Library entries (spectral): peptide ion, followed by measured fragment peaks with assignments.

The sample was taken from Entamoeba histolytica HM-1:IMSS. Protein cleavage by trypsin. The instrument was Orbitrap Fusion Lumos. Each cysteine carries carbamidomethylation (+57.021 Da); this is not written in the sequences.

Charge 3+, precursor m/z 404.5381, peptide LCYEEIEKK
129.102 34 y1-H2O
130.086 9 y1-NH3
131.118 14
133.043 11 immonium C(cam)
136.076 100 immonium Y
147.113 16 y1
157.133 11
175.119 6
223.108 7
233.092 5
233.165 20
240.134 10
244.213 10
248.160 7
251.103 7
261.160 6
265.118 8 int. YE-CO
272.172 7
274.122 8 b2
275.208 13 y2
283.144 7
293.113 6 int. YE
296.106 24 int. CY-CO
324.101 5 int. CY
386.240 7 y3-H2O
418.238 6
444.245 21
469.746 5 y7++
496.260 5
517.336 7 y4
547.284 12
549.760 9 y8++
557.328 6
625.320 6
643.326 7
644.366 11
646.377 11 y5
694.350 12
696.365 6
775.419 17 y6
P(correct): 99%

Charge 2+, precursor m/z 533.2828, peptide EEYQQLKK
129.102 47 y1-H2O
130.086 29 y1-NH3
136.076 67 immonium Y
147.113 42 y1
149.045 32
167.055 31
213.087 9
221.084 66
225.043 66
226.021 10
228.036 13
231.097 20 a2
239.095 100
240.096 11
241.082 11 b2-H2O
242.187 8
244.214 8
259.092 17 b2
275.208 19 y2
281.051 8
292.130 13
294.149 9
295.104 17
299.061 40
355.070 10
369.123 9
388.293 8 y3
404.146 12 b3-H2O
404.240 16 y6++
420.187 9 int. YQQ
462.258 12
499.325 8 y4-NH3
516.305 8
516.350 11 y4
524.277 30 prec-H2O++
601.319 15
627.385 15 y5-NH3
644.409 14 y5
665.315 9
807.469 34 y6
P(correct): 99%